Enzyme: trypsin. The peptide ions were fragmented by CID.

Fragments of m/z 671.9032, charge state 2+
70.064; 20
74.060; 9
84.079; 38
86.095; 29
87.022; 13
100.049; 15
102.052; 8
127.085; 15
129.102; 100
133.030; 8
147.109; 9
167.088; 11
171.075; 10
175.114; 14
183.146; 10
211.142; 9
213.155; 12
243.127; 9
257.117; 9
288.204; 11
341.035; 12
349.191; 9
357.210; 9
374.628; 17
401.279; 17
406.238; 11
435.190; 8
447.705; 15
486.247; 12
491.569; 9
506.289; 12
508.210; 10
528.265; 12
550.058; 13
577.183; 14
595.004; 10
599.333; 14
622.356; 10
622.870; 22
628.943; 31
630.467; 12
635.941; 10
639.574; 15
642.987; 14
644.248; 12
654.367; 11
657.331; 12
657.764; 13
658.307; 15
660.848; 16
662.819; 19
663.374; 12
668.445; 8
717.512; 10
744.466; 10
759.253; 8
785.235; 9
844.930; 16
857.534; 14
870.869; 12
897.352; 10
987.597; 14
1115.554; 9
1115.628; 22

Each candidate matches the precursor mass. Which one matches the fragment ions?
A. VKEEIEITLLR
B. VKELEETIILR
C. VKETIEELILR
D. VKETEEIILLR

It's A: VKEEIEITLLR.

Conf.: 0.99
Labelled peaks:
84.079: imm(K-NH3)
86.095: imm(L/I)
1115.628: y9+
401.279: y3+
175.114: y1+
599.333: b5+
857.534: y7+
663.374: parent-NH3++
486.247: b4+
288.204: y2+
622.356: y10++
744.466: y6+
74.060: imm(T)
357.210: b3+
211.142: b2-NH3+